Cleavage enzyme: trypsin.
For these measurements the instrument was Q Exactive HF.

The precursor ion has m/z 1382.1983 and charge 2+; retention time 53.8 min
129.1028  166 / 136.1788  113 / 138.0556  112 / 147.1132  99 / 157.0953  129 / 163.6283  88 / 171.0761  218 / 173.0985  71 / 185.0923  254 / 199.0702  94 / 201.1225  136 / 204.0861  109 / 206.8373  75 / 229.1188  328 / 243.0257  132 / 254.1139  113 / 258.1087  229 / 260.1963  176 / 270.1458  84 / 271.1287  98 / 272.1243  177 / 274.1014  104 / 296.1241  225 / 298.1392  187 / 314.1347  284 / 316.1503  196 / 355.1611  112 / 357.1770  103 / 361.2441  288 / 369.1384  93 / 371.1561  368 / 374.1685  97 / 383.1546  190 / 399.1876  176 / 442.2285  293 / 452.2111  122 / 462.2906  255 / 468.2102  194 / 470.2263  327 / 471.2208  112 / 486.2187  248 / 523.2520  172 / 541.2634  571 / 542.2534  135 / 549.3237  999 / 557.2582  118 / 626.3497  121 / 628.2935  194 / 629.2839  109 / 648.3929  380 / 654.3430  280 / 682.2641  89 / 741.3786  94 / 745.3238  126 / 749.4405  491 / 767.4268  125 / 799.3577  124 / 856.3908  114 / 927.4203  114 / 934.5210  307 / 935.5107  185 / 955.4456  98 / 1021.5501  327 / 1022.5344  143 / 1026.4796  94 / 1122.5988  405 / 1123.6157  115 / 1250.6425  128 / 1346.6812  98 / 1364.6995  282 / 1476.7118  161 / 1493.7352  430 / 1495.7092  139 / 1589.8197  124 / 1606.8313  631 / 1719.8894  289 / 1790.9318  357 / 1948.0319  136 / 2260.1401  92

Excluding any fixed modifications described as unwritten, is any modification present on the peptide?
No modifications to list.

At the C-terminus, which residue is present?
Lysine, K.

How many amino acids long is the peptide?
Its length is 27 residues.

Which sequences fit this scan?
  VESTSPSEGVAIIENQTSGQTVSTTLK [confident]

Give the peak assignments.
  549.32 y5
  1606.83 y15
  541.26 internal PSEGVA
  749.44 y7
  1493.74 y14
  1122.60 y11
  648.39 y6
  371.16 internal PSEG
  1790.93 y17
  229.12 b2
  1021.55 y10
  470.23 internal PSEGV
  934.52 y9
  1719.89 y16
  361.24 y3
  314.13 internal PSE
  1364.70 y13
  462.29 y4
  185.09 internal SP
  486.22 b5-H2O
  296.12 internal PSE-H2O
  316.15 b3
  298.14 b3-H2O
  272.12 internal SPS
  260.20 y2
  399.19 b4-H2O
  129.10 y1-H2O
  1476.71 y14-NH3
  1495.71 b15-H2O
  201.12 a2
  157.10 internal GV
  1250.64 y12
  254.11 internal SPS-H2O
  274.10 internal SEG
  357.18 internal IEN
  147.11 y1
  955.45 b10-H2O
  1346.68 y13-H2O
  374.17 internal QTSG
  1026.48 b11-H2O
  2260.14 y22